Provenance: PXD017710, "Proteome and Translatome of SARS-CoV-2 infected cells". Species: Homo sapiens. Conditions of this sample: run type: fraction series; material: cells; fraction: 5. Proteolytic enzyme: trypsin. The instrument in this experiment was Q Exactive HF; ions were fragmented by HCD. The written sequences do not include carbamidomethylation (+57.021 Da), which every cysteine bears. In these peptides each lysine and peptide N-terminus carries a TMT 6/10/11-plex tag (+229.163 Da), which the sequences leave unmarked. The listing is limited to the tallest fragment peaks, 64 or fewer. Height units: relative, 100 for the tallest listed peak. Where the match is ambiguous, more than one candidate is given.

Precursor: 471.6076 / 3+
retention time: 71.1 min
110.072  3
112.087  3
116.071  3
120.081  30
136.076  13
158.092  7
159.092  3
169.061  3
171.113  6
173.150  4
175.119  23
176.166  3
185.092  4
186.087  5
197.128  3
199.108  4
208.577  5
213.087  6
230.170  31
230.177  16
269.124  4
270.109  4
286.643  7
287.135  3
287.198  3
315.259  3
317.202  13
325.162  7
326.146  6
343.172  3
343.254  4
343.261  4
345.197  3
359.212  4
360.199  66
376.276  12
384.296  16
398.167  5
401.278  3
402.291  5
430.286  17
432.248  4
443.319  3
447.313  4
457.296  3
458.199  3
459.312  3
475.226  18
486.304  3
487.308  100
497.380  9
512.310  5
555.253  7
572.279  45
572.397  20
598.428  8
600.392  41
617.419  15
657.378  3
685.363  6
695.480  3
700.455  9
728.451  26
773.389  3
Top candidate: SLGLQLPDGQR, 0.99
Formula: C58[13C]4H106N17[15N]O19
Calculated mass: 1411.7986 Da
Bond coverage: 9 of 10
Organism: Homo sapiens
Assigned peaks: 112.087 imm R-NH3, 158.092 y1-NH3, 171.113 internal LG, 175.119 y1, 185.092 internal PD-CO, 186.087 internal GQ, 213.087 internal PD, 230.170 intact tag, 270.109 internal PDG, 286.643 y5^2, 317.202 b1, 343.172 y3-NH3, 360.199 y3, 398.167 internal PDGQ, 402.291 a2, 430.286 b2, 458.199 y4-NH3, 459.312 a3, 475.226 y4, 487.308 b3, 555.253 y5-NH3, 572.279 y5, 572.397 a4, 600.392 b4, 685.363 y6, 700.455 a5, 728.451 b5